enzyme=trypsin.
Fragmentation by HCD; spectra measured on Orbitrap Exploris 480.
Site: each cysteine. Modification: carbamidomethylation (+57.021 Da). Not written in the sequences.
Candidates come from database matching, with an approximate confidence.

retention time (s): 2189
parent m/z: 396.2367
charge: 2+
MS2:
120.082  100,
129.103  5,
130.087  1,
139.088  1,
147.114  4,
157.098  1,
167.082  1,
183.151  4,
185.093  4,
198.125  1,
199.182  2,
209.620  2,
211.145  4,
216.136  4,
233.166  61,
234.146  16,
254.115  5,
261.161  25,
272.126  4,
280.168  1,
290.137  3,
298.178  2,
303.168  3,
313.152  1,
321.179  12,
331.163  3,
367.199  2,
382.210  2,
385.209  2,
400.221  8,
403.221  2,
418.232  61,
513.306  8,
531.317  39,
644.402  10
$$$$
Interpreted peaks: 147.11 y1 | 234.15 y2 | 321.18 y3 | 418.23 y4 | 209.62 y4++ | 531.32 y5 | 261.16 b2 | 129.10 y1-H2O | 130.09 y1-NH3 | 216.14 y2-H2O | 303.17 y3-H2O | 400.22 y4-H2O | 513.31 y5-H2O | 233.17 a2 | 157.10 int. PS-CO | 167.08 int. PS-H2O | 183.15 int. IP-CO | 185.09 int. PS | 211.15 int. IP | 254.12 int. PSS-H2O | 272.13 int. PSS | 280.17 int. IPS-H2O | 298.18 int. IPS | 385.21 int. IPSS | 120.08 immonium F
Top hit: LFIPSSK 50%; or IFIPSSK 45%